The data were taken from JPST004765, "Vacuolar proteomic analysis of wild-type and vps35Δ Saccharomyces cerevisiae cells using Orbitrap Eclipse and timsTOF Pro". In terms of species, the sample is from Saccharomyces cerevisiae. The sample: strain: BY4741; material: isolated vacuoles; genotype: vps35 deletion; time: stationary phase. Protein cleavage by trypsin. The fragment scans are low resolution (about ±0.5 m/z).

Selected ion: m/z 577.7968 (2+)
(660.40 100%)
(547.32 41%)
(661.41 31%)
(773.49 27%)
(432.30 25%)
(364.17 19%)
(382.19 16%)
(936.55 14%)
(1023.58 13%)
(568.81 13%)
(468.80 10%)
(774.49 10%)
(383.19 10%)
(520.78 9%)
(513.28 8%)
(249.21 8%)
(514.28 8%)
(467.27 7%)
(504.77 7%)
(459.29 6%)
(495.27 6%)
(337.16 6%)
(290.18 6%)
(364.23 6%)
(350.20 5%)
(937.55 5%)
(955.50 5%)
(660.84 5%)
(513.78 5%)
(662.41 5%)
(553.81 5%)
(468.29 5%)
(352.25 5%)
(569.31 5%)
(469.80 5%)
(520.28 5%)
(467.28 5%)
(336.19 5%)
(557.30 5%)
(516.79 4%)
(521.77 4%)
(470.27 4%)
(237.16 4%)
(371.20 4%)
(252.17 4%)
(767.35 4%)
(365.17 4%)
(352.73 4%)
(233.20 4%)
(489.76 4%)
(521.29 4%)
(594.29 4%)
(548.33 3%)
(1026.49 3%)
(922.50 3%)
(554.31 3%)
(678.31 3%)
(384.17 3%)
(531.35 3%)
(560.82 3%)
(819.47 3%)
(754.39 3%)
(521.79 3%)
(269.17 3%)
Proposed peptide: MSYIIDSVAR (high)
Formula: C50H83N13O16S; Calculated monoisotopic mass: 1153.5801 Da; Share of listed intensity explained: 54%; Backbone bonds with an ion: 6 of 9; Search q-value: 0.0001; Protein match: Halotolerance protein 9 (HAL9, Q12180); Residues: 253-262; Taxon: Saccharomyces cerevisiae; Precursor neutral mass: 1153.579 Da; Order taken from the database: S7-R10
Peak annotations:
- 364.17: b3-H2O
- 382.19: b3
- 432.30: y4
- 467.27: a4
- 468.80: y8++
- 495.27: b4
- 547.32: y5
- 548.33: y5 isotope
- 568.81: precursor-H2O++
- 660.40: y6
- 773.49: y7
- 774.49: y7 isotope
- 936.55: y8
- 937.55: y8 isotope
- 1023.58: y9